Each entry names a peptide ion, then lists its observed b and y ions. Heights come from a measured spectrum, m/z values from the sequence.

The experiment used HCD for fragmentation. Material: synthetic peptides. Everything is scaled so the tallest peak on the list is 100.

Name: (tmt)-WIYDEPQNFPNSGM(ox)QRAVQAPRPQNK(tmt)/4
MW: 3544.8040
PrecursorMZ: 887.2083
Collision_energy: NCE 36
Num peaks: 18
376.276 7 y1
416.250 60 b1
484.796 7 y6++
529.334 40 b2
541.320 7 y12+++
669.396 13 y10++
692.397 20 b3
715.430 33 y4
807.424 80 b4
870.789 20 y21+++
913.803 20 y22+++
936.466 100 b5
1006.500 13 y24+++
1044.194 7 y25+++
1062.568 7 y17++
1161.578 20 b7
1275.621 13 b8
1422.689 7 b9

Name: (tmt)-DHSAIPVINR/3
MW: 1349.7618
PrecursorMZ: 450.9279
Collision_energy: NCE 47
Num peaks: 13
175.119 40 y1
241.632 91 b2++
285.148 33 b3++
289.162 11 y2
299.687 2 y5++
320.666 3 b4++
345.197 100 b1
402.246 29 y3
482.256 70 b2
501.314 27 y4
569.288 39 b3
598.367 49 y5
640.325 12 b4

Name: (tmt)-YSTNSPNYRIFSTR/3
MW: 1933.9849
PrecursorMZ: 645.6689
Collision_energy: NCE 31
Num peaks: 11
175.119 100 y1
480.266 50 b2
510.267 25 y4
623.351 50 y5
656.828 25 b9++
695.356 50 b4
771.887 75 y13++
782.388 75 b5
786.904 25 b11++
830.420 25 b12++
880.944 100 b13++

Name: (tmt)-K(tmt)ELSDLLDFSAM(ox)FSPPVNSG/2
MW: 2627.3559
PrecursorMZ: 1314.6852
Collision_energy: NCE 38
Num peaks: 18
277.114 6 y3
473.235 17 y5
570.288 100 y6
587.428 11 b1
657.320 2 y7
716.471 10 b2
803.958 16 b10++
829.555 6 b3
839.477 8 b11++
912.995 4 b12++
916.587 4 b4
1031.614 28 b5
1144.698 10 b6
1257.782 7 b7
1372.809 16 b8
1519.877 3 b9
1606.909 2 b10
1677.946 1 b11

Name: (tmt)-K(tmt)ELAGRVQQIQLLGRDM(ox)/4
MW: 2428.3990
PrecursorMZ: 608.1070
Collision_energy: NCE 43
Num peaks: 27
166.053 20 y1
281.080 13 y2
294.218 15 b1++
358.739 48 b2++
371.910 18 b6+++
415.281 25 b3++
447.619 13 b8+++
450.800 25 b4++
479.310 23 b5++
490.305 45 b9+++
494.203 10 y4
528.000 31 b10+++
557.361 6 b6++
570.686 100 b11+++
587.428 7 b1
606.895 21 b7++
607.287 10 y5
608.380 45 b12+++
646.075 7 b13+++
665.082 10 b14+++
670.924 20 b8++
716.471 6 b2
720.371 8 y6
734.954 28 b9++
791.496 21 b10++
855.525 45 b11++
912.067 14 b12++

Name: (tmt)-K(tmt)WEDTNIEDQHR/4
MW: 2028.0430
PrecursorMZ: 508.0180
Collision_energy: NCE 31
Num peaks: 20
175.119 8 y1
220.622 2 y3++
278.135 3 y4++
294.218 1 b1++
312.178 6 y2
342.657 2 y5++
387.257 4 b2++
399.199 3 y6++
440.236 12 y3
451.779 10 b3++
509.292 33 b4++
555.263 28 y4
559.816 27 b5++
616.837 100 b6++
673.379 15 b7++
684.306 35 y5
737.901 3 b8++
795.414 6 b9++
797.390 6 y6
859.443 2 b10++

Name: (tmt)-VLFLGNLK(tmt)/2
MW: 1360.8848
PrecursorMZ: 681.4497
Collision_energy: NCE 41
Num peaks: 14
329.239 100 b1
376.276 49 y1
442.323 79 b2
489.360 23 y2
589.391 58 b3
603.403 16 y3
660.424 51 y4
702.475 22 b4
759.497 14 b5
773.508 32 y5
873.540 22 b6
920.577 30 y6
986.624 8 b7
1033.661 26 y7

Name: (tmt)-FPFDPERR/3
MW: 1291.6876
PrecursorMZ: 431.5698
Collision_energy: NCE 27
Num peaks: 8
166.114 6 y2++
175.119 2 y1
279.161 100 y4++
377.239 10 b1
458.735 2 y7++
557.315 1 y4
621.360 2 b3
736.387 32 b4

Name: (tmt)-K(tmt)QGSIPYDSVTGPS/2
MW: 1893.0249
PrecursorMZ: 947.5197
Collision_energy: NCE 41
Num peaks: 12
203.103 100 y2
260.124 17 y3
361.172 4 y4
587.428 39 b1
616.874 11 b7++
674.387 64 b8++
715.487 19 b2
717.903 12 b9++
772.508 22 b3
859.540 80 b4
972.624 38 b5
1347.767 11 b8